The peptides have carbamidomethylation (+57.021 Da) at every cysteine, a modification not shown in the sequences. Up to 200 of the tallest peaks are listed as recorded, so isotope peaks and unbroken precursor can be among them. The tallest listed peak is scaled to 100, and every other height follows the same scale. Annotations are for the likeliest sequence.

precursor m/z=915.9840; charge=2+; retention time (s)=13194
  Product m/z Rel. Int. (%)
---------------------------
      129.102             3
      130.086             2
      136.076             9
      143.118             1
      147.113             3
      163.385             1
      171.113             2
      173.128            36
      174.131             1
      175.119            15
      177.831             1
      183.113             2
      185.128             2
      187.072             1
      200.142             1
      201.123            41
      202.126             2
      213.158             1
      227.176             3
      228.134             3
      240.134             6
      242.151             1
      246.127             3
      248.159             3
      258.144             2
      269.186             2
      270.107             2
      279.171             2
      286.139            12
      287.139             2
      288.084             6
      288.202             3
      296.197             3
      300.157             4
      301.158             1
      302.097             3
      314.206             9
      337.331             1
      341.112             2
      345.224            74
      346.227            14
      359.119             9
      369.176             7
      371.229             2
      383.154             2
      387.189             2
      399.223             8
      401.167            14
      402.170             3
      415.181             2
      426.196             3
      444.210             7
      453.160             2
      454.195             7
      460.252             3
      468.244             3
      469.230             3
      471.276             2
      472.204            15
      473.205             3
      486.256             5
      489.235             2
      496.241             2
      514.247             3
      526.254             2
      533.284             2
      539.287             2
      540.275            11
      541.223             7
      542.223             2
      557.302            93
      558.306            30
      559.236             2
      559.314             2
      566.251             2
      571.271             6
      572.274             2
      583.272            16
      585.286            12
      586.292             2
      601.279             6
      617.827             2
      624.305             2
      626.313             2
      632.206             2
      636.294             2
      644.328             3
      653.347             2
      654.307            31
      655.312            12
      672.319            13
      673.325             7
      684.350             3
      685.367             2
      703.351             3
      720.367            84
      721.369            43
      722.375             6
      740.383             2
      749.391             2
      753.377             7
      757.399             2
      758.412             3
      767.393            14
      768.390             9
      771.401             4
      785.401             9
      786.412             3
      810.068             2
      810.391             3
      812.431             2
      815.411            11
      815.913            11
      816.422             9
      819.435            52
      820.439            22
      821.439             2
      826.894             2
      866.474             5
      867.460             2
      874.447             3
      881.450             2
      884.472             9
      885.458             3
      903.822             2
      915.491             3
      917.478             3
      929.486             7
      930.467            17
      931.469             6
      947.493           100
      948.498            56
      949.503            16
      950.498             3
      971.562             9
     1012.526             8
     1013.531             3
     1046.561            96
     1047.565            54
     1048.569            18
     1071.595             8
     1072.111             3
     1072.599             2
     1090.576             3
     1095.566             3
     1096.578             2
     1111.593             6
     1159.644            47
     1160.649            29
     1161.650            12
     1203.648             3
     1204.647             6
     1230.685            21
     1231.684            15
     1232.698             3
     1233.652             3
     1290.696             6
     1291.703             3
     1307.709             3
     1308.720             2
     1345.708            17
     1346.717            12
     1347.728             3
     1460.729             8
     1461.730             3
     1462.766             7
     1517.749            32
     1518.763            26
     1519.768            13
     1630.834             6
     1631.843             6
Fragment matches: 175.119 is y1 +R; 288.202 is y2 +I; 345.224 is y3 +G; 460.252 is y4 +D; 557.302 is y5 +P; 720.367 is y6 +Y; 819.435 is y7 +V; 947.493 is y8 +Q; 1046.561 is y9 +V; 1159.644 is y10 +L; 1230.685 is y11 +A; 1345.708 is y12 +D; 1460.729 is y13 +D; 1517.749 is y14 +G; 1630.834 is y15 +L; 201.123 is b2 +SL; 314.206 is b3 +L; 371.229 is b4 +G; 486.256 is b5 +D; 601.279 is b6 +D; 672.319 is b7 +A; 785.401 is b8 +L; 884.472 is b9 +V; 1012.526 is b10 +Q; 1111.593 is b11 +V; 539.287 is y5-H2O; 540.275 is y5-NH3; 929.486 is y8-H2O; 930.467 is y8-NH3; 183.113 is b2-H2O; 296.197 is b3-H2O; 468.244 is b5-H2O; 583.272 is b6-H2O; 654.307 is b7-H2O; 767.393 is b8-H2O; 173.128 is a2; 143.118 is LG-CO internal; 171.113 is LG internal; 185.128 is AL internal; 187.072 is DA internal; 213.158 is LV internal; 227.176 is LL internal; 228.134 is VQ internal; 270.107 is PDG internal; 286.139 is LGD internal; 288.084 is GDD internal; 300.157 is DAL internal; 302.097 is DDA internal; 359.119 is GDDA internal; 399.223 is LLGD internal; 401.167 is LGDD internal; 415.181 is DDAL internal; 136.076 is imm. Y; 174.131 is a2 iso1; 202.126 is b2 iso1; 287.139 is LGD internal iso1; 301.158 is DAL internal iso1; 346.227 is y3 iso1; 402.170 is LGDD internal iso1; 558.306 is y5 iso1; 559.314 is y5 iso2; 655.312 is b7-H2O iso1; 673.325 is b7 iso1; 721.369 is y6 iso1; 722.375 is y6 iso2; 768.390 is b8-H2O iso1; 820.439 is y7 iso1; 821.439 is y7 iso2; 931.469 is y8-NH3 iso1; 948.498 is y8 iso1; 949.503 is y8 iso2; 950.498 is y8 iso3; 1013.531 is b10 iso1; 1047.565 is y9 iso1; 1048.569 is y9 iso2; 1160.649 is y10 iso1; 1161.650 is y10 iso2; 1231.684 is y11 iso1; 1232.698 is y11 iso2; 1346.717 is y12 iso1; 1347.728 is y12 iso2; 1461.730 is y13 iso1; 1518.763 is y14 iso1; 1519.768 is y14 iso2; 1631.843 is y15 iso1
Best match: SLLGDDALVQVYPDGIR
Est. probability: 0.99
Mods: none
Share of listed intensity explained: 82%
Bond coverage: 15 of 16
Species: Homo sapiens

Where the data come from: Taxonomy: Homo sapiens. Sample details: material: peripheral blood mononuclear cell nuclear extract; treatment: none (nuclear proteome); extract: nuclear extract, FASP digest; method: label-free, SAX fractionation; fraction: SAX pH 6. For these spectra the fragmentation method was HCD.